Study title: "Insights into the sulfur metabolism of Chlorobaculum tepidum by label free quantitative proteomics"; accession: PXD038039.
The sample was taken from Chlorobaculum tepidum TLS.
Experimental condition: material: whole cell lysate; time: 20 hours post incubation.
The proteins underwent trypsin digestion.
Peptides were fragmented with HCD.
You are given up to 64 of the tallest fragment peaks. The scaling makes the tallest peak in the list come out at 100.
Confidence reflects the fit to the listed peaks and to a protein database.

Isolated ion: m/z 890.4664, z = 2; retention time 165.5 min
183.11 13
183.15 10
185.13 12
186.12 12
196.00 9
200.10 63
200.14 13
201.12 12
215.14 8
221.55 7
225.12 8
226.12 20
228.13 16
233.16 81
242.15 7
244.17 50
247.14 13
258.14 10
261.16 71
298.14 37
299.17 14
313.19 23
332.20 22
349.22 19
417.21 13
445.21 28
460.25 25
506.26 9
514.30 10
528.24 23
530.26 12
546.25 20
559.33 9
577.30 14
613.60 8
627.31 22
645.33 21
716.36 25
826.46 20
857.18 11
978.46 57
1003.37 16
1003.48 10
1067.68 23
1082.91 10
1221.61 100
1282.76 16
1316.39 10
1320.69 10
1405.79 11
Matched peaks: y(2) (244.17), y(4) (506.26), y(5) (577.30), y(11) (1221.61), y(12) (1320.69), b(2) (261.16), b(3) (332.20), b(4) (460.25), b(5) (559.33), y(13)-NH3(2+) (716.36), a(2) (233.16), int. PAE (298.14), int. AQV (299.17), int. LAQ (313.19), int. PAEF (445.21), int. PAEFT (546.25), int. PAEFTV (645.33)
Match: FLAQVPAEFTVAFDPK
Assignment confidence: 90%
Modifications: none | Molecular formula: C86H126N18O23 | Error: -3.4 ppm | Bonds covered: 7 of 15 | Residues the ladder does not order: F1-L2, P6-V11, F13-D14, P15-K16